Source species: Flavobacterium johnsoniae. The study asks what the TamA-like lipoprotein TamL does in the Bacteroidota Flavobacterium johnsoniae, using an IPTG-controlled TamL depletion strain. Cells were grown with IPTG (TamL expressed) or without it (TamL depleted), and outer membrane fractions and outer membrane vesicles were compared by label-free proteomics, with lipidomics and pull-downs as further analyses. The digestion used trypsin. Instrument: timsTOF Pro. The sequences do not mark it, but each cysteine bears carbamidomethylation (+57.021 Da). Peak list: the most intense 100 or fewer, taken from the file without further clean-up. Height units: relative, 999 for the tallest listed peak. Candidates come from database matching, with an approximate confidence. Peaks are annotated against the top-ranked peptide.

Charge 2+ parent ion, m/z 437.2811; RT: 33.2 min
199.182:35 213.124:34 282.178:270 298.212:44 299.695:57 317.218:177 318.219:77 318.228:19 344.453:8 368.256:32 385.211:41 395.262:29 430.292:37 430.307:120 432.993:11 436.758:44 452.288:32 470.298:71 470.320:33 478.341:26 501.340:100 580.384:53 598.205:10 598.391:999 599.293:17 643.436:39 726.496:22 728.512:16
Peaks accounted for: internal-AIL = 298.212, y6++ = 299.695, y3 = 317.218, y3 isotope = 318.219, y4 = 430.307, internal-PAILG = 452.288, y5 = 501.340, y6 = 598.391, y7 = 726.496
Candidate: FKPAILGK
Confidence in the match: very strong, 98%
Formula: C43H72N10O9 | Monoisotopic mass: 872.5484 Da | Matched intensity: 66% | Bonds covered: 5 of 7 | Species: Flavobacterium johnsoniae | Observed mass: 872.548 Da